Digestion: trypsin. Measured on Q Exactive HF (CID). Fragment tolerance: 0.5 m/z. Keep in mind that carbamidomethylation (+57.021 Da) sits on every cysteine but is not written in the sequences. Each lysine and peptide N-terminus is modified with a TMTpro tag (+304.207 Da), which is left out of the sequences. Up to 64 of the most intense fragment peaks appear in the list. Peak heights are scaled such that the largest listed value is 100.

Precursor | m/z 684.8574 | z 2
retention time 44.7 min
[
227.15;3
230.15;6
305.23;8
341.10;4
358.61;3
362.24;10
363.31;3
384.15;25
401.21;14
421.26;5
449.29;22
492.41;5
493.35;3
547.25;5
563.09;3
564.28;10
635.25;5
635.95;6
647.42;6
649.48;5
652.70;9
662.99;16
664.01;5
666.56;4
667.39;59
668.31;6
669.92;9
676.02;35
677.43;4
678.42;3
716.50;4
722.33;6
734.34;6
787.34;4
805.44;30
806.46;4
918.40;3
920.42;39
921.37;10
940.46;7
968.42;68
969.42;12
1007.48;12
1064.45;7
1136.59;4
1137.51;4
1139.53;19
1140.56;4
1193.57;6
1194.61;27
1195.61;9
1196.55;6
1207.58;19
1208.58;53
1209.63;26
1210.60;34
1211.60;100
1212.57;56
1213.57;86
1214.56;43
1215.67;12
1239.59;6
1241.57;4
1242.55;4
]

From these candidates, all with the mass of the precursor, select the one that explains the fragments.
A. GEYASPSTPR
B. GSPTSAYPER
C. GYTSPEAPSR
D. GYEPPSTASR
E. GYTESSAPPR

Answer: B
Matched fragment ions of the b and y series: 4 for A, 13 for B, 3 for C, 4 for D and 3 for E.

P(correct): 99%
What each peak is: 401.21 (y(3)); 564.28 (y(4)); 635.25 (y(5)); 722.33 (y(6)); 920.42 (y(8)); 1007.48 (y(9)); 362.24 (b(1)); 449.29 (b(2)); 647.42 (b(4)); 734.34 (b(5)); 805.44 (b(6)); 968.42 (b(7)); 1194.61 (b(9)); 384.15 (y(3)-NH3); 547.25 (y(4)-NH3); 716.50 (b(5)-H2O); 787.34 (b(6)-H2O); 421.26 (a(2)); 940.46 (a(7)); 676.02 (precursor-H2O^2); 363.31 (b(1) iso1); 921.37 (y(8) iso1); 969.42 (b(7) iso1); 1195.61 (b(9) iso1)